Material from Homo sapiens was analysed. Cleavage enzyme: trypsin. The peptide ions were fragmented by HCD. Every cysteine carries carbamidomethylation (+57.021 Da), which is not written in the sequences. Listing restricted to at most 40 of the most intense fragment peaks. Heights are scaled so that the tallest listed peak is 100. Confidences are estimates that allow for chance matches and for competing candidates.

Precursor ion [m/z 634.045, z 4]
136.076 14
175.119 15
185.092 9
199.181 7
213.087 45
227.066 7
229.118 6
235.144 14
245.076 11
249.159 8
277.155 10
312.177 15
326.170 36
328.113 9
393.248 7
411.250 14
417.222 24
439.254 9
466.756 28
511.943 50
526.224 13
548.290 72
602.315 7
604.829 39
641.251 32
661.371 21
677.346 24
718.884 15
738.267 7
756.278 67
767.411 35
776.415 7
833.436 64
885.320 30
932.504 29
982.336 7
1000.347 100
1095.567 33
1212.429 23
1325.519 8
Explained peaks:
1000.347  b8
548.290  y9++
756.278  b6
833.436  y7
511.943  y13+++
213.087  int. DP
604.829  y10++
326.170  int. PDL
767.411  y13++
1095.567  y9
641.251  b5
885.320  b7
932.504  y8
466.756  y8++
417.222  y7++
677.346  y5
1212.429  b10
661.371  y11++
175.119  y1
718.884  y12++
312.177  y2
136.076  immonium Y
411.250  y3
526.224  b4
245.076  int. ED
277.155  int. IY
439.254  int. PDLI
185.092  int. DP-CO
328.113  int. DPD
1325.519  b11
249.159  int. IY-CO
738.267  b6-H2O
982.336  b8-H2O
776.415  y6
227.066  int. ED-H2O
602.315  int. PDLIY
229.118  int. DL
Call: [-17.0265]-QREEDDEDPDLIYVGVEHVHR [very strong]
Molecular formula: C108H161N31O40; Order taken from the database: Q1-E4, E17-H18